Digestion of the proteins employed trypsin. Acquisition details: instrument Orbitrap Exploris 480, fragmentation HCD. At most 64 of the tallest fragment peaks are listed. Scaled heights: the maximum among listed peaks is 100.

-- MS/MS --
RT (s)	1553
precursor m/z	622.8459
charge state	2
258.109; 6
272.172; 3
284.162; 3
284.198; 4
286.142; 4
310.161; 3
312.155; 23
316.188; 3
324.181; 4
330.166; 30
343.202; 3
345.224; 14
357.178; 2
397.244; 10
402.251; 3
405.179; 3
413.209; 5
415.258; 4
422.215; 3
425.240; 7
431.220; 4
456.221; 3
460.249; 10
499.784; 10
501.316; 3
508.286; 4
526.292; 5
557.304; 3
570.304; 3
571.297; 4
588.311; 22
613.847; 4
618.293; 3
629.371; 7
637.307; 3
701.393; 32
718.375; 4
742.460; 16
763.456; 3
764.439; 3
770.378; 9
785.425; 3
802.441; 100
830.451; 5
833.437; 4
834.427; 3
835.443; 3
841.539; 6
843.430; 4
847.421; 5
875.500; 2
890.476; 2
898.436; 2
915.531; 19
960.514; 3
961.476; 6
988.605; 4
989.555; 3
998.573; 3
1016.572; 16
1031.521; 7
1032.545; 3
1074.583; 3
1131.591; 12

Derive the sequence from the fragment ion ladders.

At charge 2+, a precursor m/z of 622.8459 gives a neutral mass of 1243.677 Da.

y fragments, read from the C-terminus, starting with one water and one proton (19.018):
y? 345.224: +326.206 = a gap (residues unknown)
y? 460.249: +115.025 = D
y? 588.311: +128.062 = Q
y? 701.393: +113.082 = L/I
y? 802.441: +101.048 = T
y? 915.531: +113.090 = L/I
y? 1016.572: +101.041 = T
y? 1131.591: +115.019 = D
Intact peptide (MH+) less the final y ion: 113.09 = L/I

What the steps support is LDTLTLQD<gap 326.206>; they leave the rest open. Read L as L or I.

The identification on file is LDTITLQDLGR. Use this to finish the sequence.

326.206: LGR, 326.207 by calculation
Whole peptide: calculated 1243.677 Da, measured 1243.677.

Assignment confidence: confident
Ions assigned: 802.441: y7 | 701.393: y6 | 330.166: b3 | 312.155: b3-18 | 588.311: y5 | 915.531: y8 | 1016.572: y9 | 345.224: y3 | 1131.591: y10 | 460.249: y4 | 499.784: y9-18(2+) | 425.240: b4-18 | 526.292: b5-18 | 613.847: prec-18(2+) | 286.142: y5-17(2+) | 316.188: TIT internal | 557.304: y10-18(2+) | 570.304: y5-18 | 998.573: y9-18 | 357.178: LQD internal